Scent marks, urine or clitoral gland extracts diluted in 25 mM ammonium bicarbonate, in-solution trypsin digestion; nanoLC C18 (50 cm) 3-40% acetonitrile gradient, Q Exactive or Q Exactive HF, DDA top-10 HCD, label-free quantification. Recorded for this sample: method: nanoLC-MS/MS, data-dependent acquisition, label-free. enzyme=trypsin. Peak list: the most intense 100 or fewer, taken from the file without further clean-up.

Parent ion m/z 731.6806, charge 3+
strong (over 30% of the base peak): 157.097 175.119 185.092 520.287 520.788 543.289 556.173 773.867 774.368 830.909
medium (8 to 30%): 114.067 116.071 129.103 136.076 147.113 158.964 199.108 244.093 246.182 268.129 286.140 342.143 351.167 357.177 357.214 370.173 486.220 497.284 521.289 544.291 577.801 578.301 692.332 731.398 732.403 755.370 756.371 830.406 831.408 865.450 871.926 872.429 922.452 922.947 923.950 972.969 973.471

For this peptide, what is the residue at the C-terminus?
R = arginine.

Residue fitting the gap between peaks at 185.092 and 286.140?
The residue mass of threonine (T) is 101.048, which matches the gap of 101.048.

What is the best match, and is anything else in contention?
- SPTTM[+15.9949]IYNDDKRPDGVPDR - near certain

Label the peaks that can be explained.
Y immonium at 136.076 | a2 at 157.097 | y1 at 175.119 | b2 at 185.092 | int PT at 199.108 | b3-H2O at 268.129 | b3 at 286.140 | y3-NH3 at 370.173 | int DKRP at 497.284 | y9^2+ at 520.287 | y9^2+ isotope at 520.788 | y9^2+ 2nd isotope at 521.289 | y5 at 543.289 | y5 isotope at 544.291 | y10^2+ at 577.801 | y10^2+ isotope at 578.301 | y12^2+ at 692.332 | y7 at 755.370 | y7 isotope at 756.371 | y13^2+ at 773.867 | y13^2+ isotope at 774.368 | y14^2+ at 830.406 | y14^2+ isotope at 830.909 | y14^2+ 2nd isotope at 831.408

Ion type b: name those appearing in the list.
b2 and b3.

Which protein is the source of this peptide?
Ig-like domain-containing protein (AC109901.2, D3ZE07), residues 44 to 62.